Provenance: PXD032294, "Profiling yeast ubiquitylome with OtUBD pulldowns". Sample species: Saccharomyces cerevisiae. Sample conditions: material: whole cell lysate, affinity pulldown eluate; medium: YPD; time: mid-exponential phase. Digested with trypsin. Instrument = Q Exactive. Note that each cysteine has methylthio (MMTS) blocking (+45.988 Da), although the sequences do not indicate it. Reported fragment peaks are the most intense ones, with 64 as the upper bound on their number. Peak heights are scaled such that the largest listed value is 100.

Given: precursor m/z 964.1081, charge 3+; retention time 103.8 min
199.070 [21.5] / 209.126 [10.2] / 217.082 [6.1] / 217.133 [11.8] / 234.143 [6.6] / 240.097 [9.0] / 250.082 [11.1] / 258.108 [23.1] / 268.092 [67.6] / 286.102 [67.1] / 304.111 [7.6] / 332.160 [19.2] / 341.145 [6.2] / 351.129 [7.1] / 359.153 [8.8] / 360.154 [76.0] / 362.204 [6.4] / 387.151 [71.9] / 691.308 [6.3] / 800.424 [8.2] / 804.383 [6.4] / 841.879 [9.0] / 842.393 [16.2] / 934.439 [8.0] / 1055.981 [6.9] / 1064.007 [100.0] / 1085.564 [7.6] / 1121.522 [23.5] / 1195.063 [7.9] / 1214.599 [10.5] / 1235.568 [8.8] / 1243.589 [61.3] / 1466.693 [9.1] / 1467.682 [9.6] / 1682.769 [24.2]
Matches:
1) [Acetyl]-SSSTPFDPYALSEHDEERPQNVQSK (99%)
Calculated mass: 2889.3053 Da | Precursor mass error: -1.0 ppm | Cleavages seen: 13 of 24 | Protein match: Synaptobrevin homolog 1 (SNC1, P31109) | Location: 2-26 | Species: Saccharomyces cerevisiae | Order not shown by the fragments: S1-S2, P8-L11, S12-E13, H14-D15, E17-R18, P19-V22, S24-K25
Fragment annotation: 199.070 -> b2-H2O+, 217.082 -> b2+, 234.143 -> y2+, 286.102 -> b3-H2O+, 304.111 -> b3+, 332.160 -> internal-PYA, 360.154 -> internal-PFD, 362.204 -> y3+, 387.151 -> b4-H2O+, 691.308 -> internal-PFDPYA, 800.424 -> y7+, 841.879 -> y14++, 1064.007 -> y18++, 1085.564 -> y9+, 1121.522 -> y19++, 1195.063 -> y20++, 1214.599 -> y10+, 1243.589 -> y21++, 1466.693 -> y12+, 1682.769 -> y14+